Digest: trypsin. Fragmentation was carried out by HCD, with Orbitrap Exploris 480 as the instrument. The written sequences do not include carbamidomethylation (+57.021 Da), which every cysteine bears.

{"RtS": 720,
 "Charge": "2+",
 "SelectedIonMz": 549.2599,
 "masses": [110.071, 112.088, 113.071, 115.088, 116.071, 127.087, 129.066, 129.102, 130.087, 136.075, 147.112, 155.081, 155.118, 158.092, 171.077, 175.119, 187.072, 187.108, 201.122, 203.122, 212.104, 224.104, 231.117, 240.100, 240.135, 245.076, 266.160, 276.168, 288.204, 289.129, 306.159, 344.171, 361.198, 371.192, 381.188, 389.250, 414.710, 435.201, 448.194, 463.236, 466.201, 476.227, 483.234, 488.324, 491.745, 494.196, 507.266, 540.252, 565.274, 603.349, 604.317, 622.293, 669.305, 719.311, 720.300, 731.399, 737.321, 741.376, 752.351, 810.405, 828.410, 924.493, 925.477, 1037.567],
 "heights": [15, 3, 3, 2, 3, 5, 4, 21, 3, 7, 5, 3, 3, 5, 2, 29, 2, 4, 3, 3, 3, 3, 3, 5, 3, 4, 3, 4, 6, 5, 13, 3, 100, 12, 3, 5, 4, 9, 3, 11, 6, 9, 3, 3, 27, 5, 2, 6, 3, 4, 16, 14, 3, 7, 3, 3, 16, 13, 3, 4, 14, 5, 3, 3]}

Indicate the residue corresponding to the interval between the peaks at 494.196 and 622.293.
Gap 128.097: lysine (K), residue mass 128.095.

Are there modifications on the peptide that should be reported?
No.

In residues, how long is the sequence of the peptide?
9 residues.

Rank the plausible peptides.
DGPSHKDWR, very high

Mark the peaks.
y1 +R (175.12) | y2 +W (361.20) | y3 +D (476.23) | y4 +K (604.32) | y5 +H (741.38) | y5 2+ (371.19) | y6 +S (828.41) | y6 2+ (414.71) | y7 +P (925.48) | y7 2+ (463.24) | y8 2+ +G (491.75) | b5 (494.20) | b6 +K (622.29) | b7 +D (737.32) | y1-NH3 (158.09) | y2-NH3 (344.17) | y6-H2O (810.41) | y8-NH3 2+ (483.23) | b7-H2O (719.31) | b7-NH3 (720.30) | a5 (466.20) | p-H2O 2+ (540.25) | GP-CO internal (127.09) | GP internal (155.08) | HK internal (266.16) | HKD internal (381.19) | PSHKD internal (565.27) | imm H (110.07) | imm R-NH3 (112.09)

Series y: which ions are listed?
y1, y2, y3, y4, y5, y6, y7 and y8.

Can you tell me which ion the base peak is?
m/z 361.198 represents y2, namely the last 2 residues (WR), charge 1+.